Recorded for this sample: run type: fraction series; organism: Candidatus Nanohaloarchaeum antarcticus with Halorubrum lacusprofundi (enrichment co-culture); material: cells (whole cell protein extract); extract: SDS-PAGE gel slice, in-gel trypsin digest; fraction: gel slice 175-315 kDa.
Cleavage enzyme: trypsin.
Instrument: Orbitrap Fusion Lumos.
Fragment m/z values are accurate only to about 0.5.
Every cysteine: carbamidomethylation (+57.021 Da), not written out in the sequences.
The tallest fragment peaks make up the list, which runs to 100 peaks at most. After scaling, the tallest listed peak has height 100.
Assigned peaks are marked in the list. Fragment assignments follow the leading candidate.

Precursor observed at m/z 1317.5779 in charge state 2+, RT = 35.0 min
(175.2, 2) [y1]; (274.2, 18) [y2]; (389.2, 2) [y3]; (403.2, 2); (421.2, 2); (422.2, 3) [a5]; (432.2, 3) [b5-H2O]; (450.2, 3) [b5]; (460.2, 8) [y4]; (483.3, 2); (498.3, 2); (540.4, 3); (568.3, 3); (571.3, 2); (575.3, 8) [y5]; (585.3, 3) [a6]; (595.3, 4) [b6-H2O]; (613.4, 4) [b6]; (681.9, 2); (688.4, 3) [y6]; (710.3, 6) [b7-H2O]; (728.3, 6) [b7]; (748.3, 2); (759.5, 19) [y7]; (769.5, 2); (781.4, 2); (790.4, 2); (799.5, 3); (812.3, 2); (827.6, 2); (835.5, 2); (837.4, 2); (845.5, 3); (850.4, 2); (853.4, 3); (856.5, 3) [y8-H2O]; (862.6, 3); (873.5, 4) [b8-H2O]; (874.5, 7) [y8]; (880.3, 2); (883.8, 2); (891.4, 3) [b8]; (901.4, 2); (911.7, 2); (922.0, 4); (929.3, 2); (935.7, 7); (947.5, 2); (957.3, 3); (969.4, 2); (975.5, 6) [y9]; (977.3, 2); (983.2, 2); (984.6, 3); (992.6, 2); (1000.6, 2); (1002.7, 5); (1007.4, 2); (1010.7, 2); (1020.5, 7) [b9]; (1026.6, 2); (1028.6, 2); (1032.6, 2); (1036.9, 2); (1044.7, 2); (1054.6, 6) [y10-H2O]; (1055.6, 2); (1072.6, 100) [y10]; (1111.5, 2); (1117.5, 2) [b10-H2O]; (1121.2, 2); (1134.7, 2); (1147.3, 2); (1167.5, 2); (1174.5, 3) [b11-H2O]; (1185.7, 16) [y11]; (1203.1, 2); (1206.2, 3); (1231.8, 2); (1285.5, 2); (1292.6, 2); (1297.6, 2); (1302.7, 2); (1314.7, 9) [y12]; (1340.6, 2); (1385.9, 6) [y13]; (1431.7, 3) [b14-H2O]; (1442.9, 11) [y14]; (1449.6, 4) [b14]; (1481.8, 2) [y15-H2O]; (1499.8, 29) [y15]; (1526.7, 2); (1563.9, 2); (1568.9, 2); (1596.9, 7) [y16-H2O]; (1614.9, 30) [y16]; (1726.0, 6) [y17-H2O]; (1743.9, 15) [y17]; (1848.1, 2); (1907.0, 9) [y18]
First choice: TGSGFYDYEN(deam)GGAEIPTDAIDADVR (prob. 99%)
Modifications: deamidation on N10
Chemical formula: C113H164N28O45
Matched intensity: 73%
Bonds covered: 20 of 24
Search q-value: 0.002
Measured neutral mass: 2633.141 Da